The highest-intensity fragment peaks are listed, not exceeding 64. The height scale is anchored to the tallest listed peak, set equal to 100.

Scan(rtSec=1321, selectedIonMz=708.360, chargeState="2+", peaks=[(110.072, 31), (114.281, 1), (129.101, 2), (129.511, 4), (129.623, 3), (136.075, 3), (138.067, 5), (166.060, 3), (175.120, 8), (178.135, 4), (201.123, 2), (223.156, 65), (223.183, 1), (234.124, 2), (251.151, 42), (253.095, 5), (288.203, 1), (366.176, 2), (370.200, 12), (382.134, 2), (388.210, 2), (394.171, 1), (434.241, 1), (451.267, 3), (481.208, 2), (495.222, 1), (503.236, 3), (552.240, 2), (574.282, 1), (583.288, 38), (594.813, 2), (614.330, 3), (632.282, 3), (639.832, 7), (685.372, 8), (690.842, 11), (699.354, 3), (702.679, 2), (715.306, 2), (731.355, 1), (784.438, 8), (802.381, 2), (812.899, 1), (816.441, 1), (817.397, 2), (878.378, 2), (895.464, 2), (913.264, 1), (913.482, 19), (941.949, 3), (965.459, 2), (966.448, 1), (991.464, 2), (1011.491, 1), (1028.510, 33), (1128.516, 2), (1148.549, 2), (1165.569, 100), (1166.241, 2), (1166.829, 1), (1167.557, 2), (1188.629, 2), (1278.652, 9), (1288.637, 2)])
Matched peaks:
y1	175.12
y2	288.20
y3	451.27
y4	614.33
y5	685.37
y6	784.44
y7	913.48
y8	1028.51
y9	1165.57
y9^2	583.29
y10	1278.65
y10^2	639.83
b2	251.15
b3	388.21
b4	503.24
b5	632.28
b6	731.36
b6^2	366.18
b7	802.38
b8	965.46
b9	1128.52
y3-17	434.24
y7-18	895.46
y8-17	1011.49
y9-17	1148.55
y9-18^2	574.28
b3-18	370.20
a2	223.16
prec-18^2	699.35
internal HD	253.10
internal HDEV	481.21
internal IHDE	495.22
imm H	110.07
imm Y	136.08
Hits:
* HIHDEVAYYIR 0.80
* HLHDEVAYYIR 0.20
I/L variants: identical fragment masses.

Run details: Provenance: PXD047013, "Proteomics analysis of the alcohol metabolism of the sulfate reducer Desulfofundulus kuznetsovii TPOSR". Species of origin: Desulfofundulus sp. TPOSR. Recorded for this sample: strain: TPOSR (DSM 110707); genome: GCF_011393055.1; material: cells; treatment: lactate (20 mM) as electron donor; time: mid-exponential phase. enzyme=trypsin. Acquisition details: instrument Orbitrap Exploris 480, fragmentation HCD.